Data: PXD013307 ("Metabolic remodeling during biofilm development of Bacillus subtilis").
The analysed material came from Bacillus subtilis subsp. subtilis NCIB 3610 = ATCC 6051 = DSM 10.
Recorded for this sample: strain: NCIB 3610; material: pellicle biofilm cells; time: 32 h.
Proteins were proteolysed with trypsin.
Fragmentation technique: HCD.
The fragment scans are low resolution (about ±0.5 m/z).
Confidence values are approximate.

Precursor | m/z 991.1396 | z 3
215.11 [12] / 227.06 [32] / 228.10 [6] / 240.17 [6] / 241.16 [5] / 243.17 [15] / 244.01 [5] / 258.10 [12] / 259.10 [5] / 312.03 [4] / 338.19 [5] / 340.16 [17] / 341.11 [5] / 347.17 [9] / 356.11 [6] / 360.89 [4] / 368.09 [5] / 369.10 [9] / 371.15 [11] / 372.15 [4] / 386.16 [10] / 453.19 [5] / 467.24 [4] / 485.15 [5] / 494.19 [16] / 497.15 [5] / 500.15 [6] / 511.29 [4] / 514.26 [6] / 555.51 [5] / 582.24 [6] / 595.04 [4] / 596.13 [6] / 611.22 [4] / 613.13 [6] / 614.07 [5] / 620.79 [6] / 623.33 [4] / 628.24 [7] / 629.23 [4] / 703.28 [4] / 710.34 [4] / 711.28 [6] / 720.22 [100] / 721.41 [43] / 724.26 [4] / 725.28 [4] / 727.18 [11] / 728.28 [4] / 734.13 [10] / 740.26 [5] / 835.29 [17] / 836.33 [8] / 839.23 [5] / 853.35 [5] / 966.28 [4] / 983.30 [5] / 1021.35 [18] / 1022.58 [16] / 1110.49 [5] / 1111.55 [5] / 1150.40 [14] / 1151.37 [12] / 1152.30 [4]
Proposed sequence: LEQEQVKQQEPEILEEWDPEFGDR (prob. 99%)
PTMs: none | Monoisotopic mass: 2970.3883 Da | Precursor error: +2.9 ppm | Explained intensity: 56% | Bond coverage: 15 of 23 | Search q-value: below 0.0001 | Protein match: Zinc chaperone YciC (yciC, P94400) | Species: Bacillus subtilis | Residues the ladder does not order: L1-E2, K7-Q9, P11-E12, I13-E15, G22-R24
What each peak is: y3 347.17, y4 494.19, y5 623.33, y6 720.22, y7 835.29, y8 1021.35, y9 1150.40, b2 243.17, b3 371.15, b4 500.15, b5 628.24, b6 727.18, b9 1111.55, b10^2 620.79, b12^2 734.13, y6-17 703.28, b5-17 611.22, b6-17 710.34, a2 215.11, b5 iso1 629.23, y6 iso1 721.41, b6 iso1 728.28, y7 iso1 836.33, y9 iso1 1151.37